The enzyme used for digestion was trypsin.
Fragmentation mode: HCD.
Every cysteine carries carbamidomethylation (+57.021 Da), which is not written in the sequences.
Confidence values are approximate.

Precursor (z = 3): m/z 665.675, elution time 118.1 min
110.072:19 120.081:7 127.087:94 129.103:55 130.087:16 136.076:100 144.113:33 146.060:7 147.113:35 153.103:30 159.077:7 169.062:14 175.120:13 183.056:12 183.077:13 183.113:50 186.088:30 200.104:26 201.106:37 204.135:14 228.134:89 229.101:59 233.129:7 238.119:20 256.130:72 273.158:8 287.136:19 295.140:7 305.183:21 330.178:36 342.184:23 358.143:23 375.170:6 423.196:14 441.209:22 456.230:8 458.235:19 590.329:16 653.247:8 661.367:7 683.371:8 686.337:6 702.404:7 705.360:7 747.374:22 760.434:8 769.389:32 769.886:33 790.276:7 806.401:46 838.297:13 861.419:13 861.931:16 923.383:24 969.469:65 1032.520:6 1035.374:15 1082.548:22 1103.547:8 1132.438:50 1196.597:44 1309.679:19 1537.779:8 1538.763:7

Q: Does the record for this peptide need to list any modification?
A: Yes, namely carbamylation on the N-terminus.

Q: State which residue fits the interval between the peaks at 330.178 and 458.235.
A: The interval measures 128.057 and matches glutamine (Q), residue mass 128.059.

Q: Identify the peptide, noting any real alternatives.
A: [Carbamyl]-KTGQPMINLYTDRETGK
Posterior probability: 0.99

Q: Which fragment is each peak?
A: 129.103 y(1)-H2O, 130.087 y(1)-NH3, 136.076 Y immonium, 144.113 a(1), 147.113 y(1), 159.077 internal-TG, 186.088 internal-GQ, 201.106 internal-PM-CO, 204.135 y(2), 228.134 internal-IN, 229.101 internal-PM, 256.130 b(2)-NH3, 273.158 b(2), 287.136 internal-TGQ, 305.183 y(3), 330.178 b(3), 342.184 internal-PMI, 441.209 b(4)-NH3, 456.230 internal-PMIN, 458.235 b(4), 590.329 y(5), 686.337 b(6), 705.360 y(6), 769.389 y(13)++, 769.886 y(13)++ iso1, 806.401 y(7), 861.931 y(15)++, 969.469 y(8), 1082.548 y(9), 1196.597 y(10), 1309.679 y(11), 1537.779 y(13)

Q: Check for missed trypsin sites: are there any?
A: Yes: after K1 and R13 (2 in all).

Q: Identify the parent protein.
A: RNA-binding protein FUS (FUS, P35637), residues 316 to 332.

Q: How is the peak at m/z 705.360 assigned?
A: The ion y(6) accounts for m/z 705.360: the last 6 residues (DRETGK), charge 1+.